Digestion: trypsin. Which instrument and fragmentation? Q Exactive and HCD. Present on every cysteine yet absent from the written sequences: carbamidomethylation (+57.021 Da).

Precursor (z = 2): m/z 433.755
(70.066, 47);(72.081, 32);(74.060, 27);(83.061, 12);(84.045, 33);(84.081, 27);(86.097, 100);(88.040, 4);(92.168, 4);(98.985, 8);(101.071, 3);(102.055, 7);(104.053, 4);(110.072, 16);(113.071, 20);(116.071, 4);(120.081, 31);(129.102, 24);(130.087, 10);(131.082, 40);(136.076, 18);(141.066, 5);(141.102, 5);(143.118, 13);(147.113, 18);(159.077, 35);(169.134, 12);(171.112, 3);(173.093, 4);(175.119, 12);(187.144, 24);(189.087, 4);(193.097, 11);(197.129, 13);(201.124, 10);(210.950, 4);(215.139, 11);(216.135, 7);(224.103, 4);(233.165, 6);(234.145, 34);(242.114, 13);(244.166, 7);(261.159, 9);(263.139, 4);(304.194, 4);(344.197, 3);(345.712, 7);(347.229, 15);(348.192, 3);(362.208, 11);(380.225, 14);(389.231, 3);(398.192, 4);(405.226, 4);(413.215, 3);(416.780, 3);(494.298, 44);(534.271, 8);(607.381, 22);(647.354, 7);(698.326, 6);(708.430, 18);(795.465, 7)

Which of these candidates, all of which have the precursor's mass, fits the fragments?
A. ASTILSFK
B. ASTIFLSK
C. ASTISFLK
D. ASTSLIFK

Candidate B: ASTIFLSK. Series b and y, matched ions: 7 for A, 9 for B, 7 for C and 6 for D.

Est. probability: 99%
Fragment ions:
m/z 147.113: y1
m/z 234.145: y2
m/z 347.229: y3
m/z 494.298: y4
m/z 607.381: y5
m/z 304.194: y5²⁺
m/z 708.430: y6
m/z 795.465: y7
m/z 159.077: b2
m/z 129.102: y1-H2O
m/z 130.087: y1-NH3
m/z 216.135: y2-H2O
m/z 345.712: y6-H2O²⁺
m/z 389.231: y7-H2O²⁺
m/z 141.066: b2-H2O
m/z 242.114: b3-H2O
m/z 131.082: a2
m/z 187.144: int TI-CO
m/z 189.087: int ST
m/z 197.129: int TI-H2O
m/z 201.124: int LS
m/z 215.139: int TI
m/z 233.165: int IF-CO
m/z 261.159: int IF
m/z 344.197: int TIF-H2O
m/z 348.192: int FLS
m/z 362.208: int TIF
m/z 74.060: imm. T
m/z 84.081: imm. K-NH3
m/z 86.097: imm. L/I
m/z 120.081: imm. F